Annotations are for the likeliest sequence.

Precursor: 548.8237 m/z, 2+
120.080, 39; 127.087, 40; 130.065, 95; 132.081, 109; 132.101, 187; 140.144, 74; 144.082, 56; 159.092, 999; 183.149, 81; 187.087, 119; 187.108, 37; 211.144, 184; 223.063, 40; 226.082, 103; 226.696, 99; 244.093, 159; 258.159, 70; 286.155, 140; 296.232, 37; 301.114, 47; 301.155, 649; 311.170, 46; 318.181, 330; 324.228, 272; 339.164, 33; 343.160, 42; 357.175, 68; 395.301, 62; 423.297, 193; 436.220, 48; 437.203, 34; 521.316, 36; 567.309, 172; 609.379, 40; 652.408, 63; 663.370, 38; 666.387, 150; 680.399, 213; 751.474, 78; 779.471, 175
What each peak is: 132.101 [y(1)+ +L]; 318.181 [y(2)+ +W]; 244.093 [b(2)+ +EN]; 357.175 [b(3)+ +L]; 567.309 [b(5)+ +PL]; 680.399 [b(6)+ +I]; 779.471 [b(7)+ +V]; 226.082 [b(2)-H2O+]; 339.164 [b(3)-H2O+]; 436.220 [b(4)-H2O+]; 437.203 [b(4)-NH3+]; 663.370 [b(6)-NH3+]; 751.474 [a(7)+]; 183.149 [internal-LP-CO]; 211.144 [internal-LP]; 258.159 [internal-VW-CO]; 286.155 [internal-VW]; 324.228 [internal-LPL]; 423.297 [internal-PLIV]; 609.379 [internal-PLIVW]; 159.092 [immonium W]
Plausible peptides: {"ENLPLIVWL": "99%"}
Chemical formula: C54H85N11O13
Calculated monoisotopic mass: 1095.6328 Da
Error: +0.0 ppm
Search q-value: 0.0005
Organism: Homo sapiens
Peptide ends: one end was not made by the enzyme
Residues the ladder does not order: E1-N2, P4-L5

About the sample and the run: The sample material stems from Homo sapiens. Recorded for this sample: material: cell lysate immunoprecipitate; genotype: USP20-Flag overexpression; treatment: anti-Flag (USP20-Flag) pull-down. Protein cleavage by trypsin. Analysis was carried out on Orbitrap Exploris 480. The peak lists were processed by MaxQuant, which moves fragments of known charge to their 1+ m/z.